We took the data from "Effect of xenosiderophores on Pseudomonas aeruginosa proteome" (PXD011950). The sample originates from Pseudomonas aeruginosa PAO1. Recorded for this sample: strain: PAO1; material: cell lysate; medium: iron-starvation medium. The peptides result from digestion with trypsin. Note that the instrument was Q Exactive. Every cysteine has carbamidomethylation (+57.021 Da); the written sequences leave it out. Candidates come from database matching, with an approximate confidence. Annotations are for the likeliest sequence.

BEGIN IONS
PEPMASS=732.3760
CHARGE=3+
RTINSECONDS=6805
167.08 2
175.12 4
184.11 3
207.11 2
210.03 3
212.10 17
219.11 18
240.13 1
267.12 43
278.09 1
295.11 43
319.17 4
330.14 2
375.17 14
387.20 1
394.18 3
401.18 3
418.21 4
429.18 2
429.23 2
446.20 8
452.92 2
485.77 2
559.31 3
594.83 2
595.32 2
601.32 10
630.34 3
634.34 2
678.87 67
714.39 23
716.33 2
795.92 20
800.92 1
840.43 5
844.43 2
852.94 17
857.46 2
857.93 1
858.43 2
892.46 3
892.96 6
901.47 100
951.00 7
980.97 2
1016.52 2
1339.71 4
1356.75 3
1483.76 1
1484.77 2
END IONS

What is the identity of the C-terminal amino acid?
Arginine, i.e. R.

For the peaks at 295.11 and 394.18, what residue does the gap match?
The gap amounts to 99.07; the matching residue is valine (V) at residue mass 99.07.

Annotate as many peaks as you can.
m/z 175.12: y1 +R
m/z 319.17: y3 +GS
m/z 857.46: y8
m/z 429.23: y8++
m/z 485.77: y9++ +I
m/z 559.31: y10++ +F
m/z 594.83: y11++ +A
m/z 630.34: y12++ +A
m/z 678.87: y13++ +P
m/z 714.39: y14++ +A
m/z 795.92: y15++ +Y
m/z 852.94: y16++ +N
m/z 901.47: y17++ +P
m/z 601.32: y17+++
m/z 951.00: y18++ +V
m/z 634.34: y18+++
m/z 1016.52: y19++ +M
m/z 295.11: b2 +YM
m/z 394.18: b3 +V
m/z 840.43: y8-NH3
m/z 1339.71: y13-NH3
m/z 844.43: y16-NH3++
m/z 892.46: y17-H2O++
m/z 892.96: y17-NH3++
m/z 267.12: a2
m/z 184.11: internal PN-CO
m/z 212.10: internal PN
m/z 219.11: internal AF
m/z 240.13: internal APA
m/z 375.17: internal PNY
m/z 446.20: internal PNYA
m/z 595.32: y11++ 13C

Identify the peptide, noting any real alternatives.
YMVPNYAPAAFIPVRGEGSR
Reliability: 0.99
Other contenders: nothing close